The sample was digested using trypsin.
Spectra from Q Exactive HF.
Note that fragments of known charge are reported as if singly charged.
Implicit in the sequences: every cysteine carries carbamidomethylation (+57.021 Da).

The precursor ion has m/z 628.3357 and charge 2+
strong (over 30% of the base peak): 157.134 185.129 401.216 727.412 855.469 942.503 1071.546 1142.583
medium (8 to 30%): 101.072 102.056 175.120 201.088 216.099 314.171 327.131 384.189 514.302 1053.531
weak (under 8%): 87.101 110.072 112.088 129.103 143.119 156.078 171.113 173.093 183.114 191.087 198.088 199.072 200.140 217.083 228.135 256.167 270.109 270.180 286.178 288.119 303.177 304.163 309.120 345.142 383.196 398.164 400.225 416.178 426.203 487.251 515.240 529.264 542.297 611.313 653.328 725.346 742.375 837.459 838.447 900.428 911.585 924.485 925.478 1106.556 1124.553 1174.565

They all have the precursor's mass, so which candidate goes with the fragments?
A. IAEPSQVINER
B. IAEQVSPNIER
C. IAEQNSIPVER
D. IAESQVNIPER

Answer: D
Matches (b and y ions) = 7 for A, 7 for B, 7 for C and 12 for D.

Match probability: 99%
What each peak is:
401.216 y3
942.503 y8
185.129 b2
1071.546 y9
727.412 y6
157.134 a2
1142.583 y10
175.120 y1
514.302 y4
384.189 y3-NH3
314.171 b3
201.088 internal AE
216.099 internal SQ
327.131 internal ESQ-H2O
1053.531 y9-H2O
102.056 immonium E
101.072 immonium Q
173.093 internal AE-CO
199.072 internal ES-H2O
288.119 internal AES
925.478 y8-NH3
529.264 b5
345.142 internal ESQ
416.178 internal AESQ
383.196 b4-H2O
217.083 internal ES
200.140 internal QV-CO
742.375 b7
228.135 internal QV
304.163 y2
924.485 y8-H2O
270.109 internal AES-H2O
725.346 b7-NH3
198.088 internal SQ-H2O
286.178 a3
112.088 immonium R-NH3